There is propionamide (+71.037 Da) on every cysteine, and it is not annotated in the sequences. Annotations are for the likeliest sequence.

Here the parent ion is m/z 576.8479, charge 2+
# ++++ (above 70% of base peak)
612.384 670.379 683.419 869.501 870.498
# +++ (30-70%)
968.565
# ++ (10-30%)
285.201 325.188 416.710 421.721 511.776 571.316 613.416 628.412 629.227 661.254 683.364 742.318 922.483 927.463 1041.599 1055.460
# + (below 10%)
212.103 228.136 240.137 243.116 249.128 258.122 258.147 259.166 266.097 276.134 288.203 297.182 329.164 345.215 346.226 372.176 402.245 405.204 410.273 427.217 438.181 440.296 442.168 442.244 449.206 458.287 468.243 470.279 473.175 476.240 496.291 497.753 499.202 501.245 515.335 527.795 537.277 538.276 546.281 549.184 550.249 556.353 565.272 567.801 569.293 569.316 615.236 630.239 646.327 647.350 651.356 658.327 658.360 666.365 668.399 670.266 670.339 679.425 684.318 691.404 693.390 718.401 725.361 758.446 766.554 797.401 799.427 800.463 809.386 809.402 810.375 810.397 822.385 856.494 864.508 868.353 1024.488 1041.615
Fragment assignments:
288.203,y2+ +LR
515.335,y4+ +NL
612.384,y5+ +P
683.419,y6+ +A
869.501,y7+ +W
968.565,y8+ +V
470.279,b4+
325.188,internal PNL
870.498,y7+ isotope
Interpretation: AIVWAPNLLR (0.90) / ALVWAPNLLR (0.10)
PTMs: none
Chemical formula: C55H89N15O12
Calculated monoisotopic mass: 1151.6815 Da
Error: -0.2 ppm
Intensity explained: 33%
Bonds covered: 6 of 9
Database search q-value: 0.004
Measured neutral mass: 1151.681 Da
Termini: one end was not made by the enzyme
Residues whose order the peaks leave open: A1-I2, N7-L8, L9-R10

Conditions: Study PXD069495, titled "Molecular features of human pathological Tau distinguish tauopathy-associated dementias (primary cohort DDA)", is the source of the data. Sample origin: Homo sapiens. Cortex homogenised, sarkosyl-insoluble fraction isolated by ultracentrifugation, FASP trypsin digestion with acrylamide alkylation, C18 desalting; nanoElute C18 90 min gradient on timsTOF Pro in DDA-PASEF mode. Sample details: material: cerebral cortex; clinical group: chronic traumatic encephalopathy; extract: sarkosyl-insoluble fraction. Enzymatic digestion was performed using trypsin. What were the spectra measured on? timsTOF Pro.